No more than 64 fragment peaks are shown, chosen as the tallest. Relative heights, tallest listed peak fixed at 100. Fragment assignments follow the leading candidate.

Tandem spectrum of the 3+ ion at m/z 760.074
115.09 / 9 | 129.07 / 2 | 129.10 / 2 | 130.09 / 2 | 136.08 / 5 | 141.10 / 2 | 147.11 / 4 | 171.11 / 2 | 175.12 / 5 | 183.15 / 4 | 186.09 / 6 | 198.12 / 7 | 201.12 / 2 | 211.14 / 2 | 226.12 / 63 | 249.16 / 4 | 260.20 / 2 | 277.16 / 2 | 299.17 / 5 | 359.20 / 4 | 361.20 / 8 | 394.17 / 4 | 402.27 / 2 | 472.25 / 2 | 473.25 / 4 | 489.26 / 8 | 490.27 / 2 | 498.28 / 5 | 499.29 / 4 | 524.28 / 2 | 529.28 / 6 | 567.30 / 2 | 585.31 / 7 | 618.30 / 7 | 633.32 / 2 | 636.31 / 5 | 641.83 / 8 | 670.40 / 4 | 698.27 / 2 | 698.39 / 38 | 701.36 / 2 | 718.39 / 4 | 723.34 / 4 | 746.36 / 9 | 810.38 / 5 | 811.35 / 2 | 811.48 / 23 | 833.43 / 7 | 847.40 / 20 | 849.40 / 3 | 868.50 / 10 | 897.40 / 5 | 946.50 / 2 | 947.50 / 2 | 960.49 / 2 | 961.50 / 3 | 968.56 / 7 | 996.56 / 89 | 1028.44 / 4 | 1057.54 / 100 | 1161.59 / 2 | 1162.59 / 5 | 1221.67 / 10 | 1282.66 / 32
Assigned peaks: 175.12 y1, 361.20 y2, 489.26 y3, 618.30 y4, 746.36 y5, 847.40 y6, 960.49 y7, 1057.54 y8, 529.28 y8^2, 1282.66 y10, 641.83 y10^2, 498.28 b5, 585.31 b6, 698.39 b7, 811.48 b8, 868.50 b9, 996.56 b10, 1221.67 b12, 633.32 y10-NH3^2, 567.30 b6-H2O, 490.27 b10-NH3^2, 670.40 a7, 968.56 a10, 171.11 int(LG), 183.15 int(PL-CO), 186.09 int(QG), 198.12 int(QP-CO), 201.12 int(SL), 211.14 int(PL), 226.12 int(QP), 299.17 int(LGQ)
Hits:
- RQGGVSLLGQPQPLTQEQWR [0.99]
Molecular formula: C99H160N32O30; Calculated monoisotopic mass: 2277.1978 Da; Explained intensity: 82%; Cleavages seen: 14 of 19; Protein match: Connector enhancer of kinase suppressor of ras 1 (CNKSR1, Q969H4); Precursor neutral mass: 2277.200 Da; Stretches of unproven order: R1-V5, P11-Q12

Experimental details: Source organism: Homo sapiens. Fragmentation was done with HCD.